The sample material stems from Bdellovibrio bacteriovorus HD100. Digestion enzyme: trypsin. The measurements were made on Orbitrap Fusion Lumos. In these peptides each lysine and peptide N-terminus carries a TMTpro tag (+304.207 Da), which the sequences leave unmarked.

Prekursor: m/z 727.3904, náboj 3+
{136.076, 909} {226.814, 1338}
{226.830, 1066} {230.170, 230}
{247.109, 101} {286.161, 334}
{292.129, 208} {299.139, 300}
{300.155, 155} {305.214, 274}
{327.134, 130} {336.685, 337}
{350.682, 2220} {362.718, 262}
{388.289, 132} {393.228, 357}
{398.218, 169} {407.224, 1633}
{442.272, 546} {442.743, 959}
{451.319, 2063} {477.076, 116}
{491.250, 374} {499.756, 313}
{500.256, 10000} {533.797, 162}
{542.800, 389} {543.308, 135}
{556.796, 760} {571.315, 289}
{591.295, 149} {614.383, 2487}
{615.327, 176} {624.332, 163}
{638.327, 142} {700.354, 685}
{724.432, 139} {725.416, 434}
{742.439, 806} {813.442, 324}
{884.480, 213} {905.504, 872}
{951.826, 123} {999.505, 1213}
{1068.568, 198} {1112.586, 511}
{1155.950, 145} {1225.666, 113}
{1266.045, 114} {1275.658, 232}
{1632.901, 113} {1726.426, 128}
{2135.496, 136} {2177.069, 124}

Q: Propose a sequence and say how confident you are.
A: HEELADLYYQYK [high]

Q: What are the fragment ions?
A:
m/z 136.076: Imm-Y
m/z 286.161: b2^2+
m/z 292.129: int. YQ
m/z 299.139: int. YY-CO
m/z 300.155: int. LAD
m/z 305.214: whole tag
m/z 327.134: int. YY
m/z 350.682: b3^2+
m/z 398.218: b4-H2O^2+
m/z 407.224: b4^2+
m/z 442.272: b1
m/z 442.743: b5^2+
m/z 451.319: y1
m/z 491.250: b6-H2O^2+
m/z 500.256: b6^2+
m/z 556.796: b7^2+
m/z 571.315: b2
m/z 614.383: y2
m/z 638.327: b8^2+
m/z 700.354: b3
m/z 724.432: y3-H2O
m/z 725.416: y3-NH3
m/z 742.439: y3
m/z 813.442: b4
m/z 884.480: b5
m/z 905.504: y4
m/z 999.505: b6
m/z 1068.568: y5
m/z 1112.586: b7
m/z 1275.658: b8

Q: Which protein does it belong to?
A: Putative TPR domain protein (Bd0123, Q6MRG2), residues 122 to 133.

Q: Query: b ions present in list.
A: b1, b2, b3, b4, b5, b6, b7 and b8.

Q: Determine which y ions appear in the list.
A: y1, y2, y3, y4 and y5.

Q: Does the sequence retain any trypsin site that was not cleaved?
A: The peptide contains none.